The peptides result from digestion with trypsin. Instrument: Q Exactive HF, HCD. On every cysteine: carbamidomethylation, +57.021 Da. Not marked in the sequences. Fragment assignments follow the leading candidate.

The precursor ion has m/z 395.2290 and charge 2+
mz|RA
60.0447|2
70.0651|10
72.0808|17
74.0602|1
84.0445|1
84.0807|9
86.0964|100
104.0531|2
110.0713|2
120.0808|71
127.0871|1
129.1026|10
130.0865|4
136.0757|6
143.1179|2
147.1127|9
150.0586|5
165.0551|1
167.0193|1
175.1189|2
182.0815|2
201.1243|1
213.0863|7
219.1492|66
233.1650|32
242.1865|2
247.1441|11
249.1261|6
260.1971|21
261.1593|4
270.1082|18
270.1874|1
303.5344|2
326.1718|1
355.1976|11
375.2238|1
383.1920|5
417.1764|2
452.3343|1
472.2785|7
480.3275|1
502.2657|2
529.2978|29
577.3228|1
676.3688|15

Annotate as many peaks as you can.
86.0964 = L/I immonium; 120.0808 = F immonium; 233.1650 = a2; 529.2978 = y5; 260.1971 = y2; 270.1082 = internal GPD; 676.3688 = y6; 129.1026 = y1-18; 70.0651 = P immonium; 84.0807 = K-17 immonium; 147.1127 = y1; 472.2785 = y4; 213.0863 = internal PD; 383.1920 = internal GPDL; 261.1593 = b2; 130.0865 = y1-17; 417.1764 = internal FGPD; 242.1865 = y2-18; 375.2238 = y3; 326.1718 = internal PDL

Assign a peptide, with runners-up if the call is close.
LFGPDLK
P(correct): 99%

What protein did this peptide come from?
Alpha-2-antiplasmin (SERPINF2, P08697), residues 469 to 475.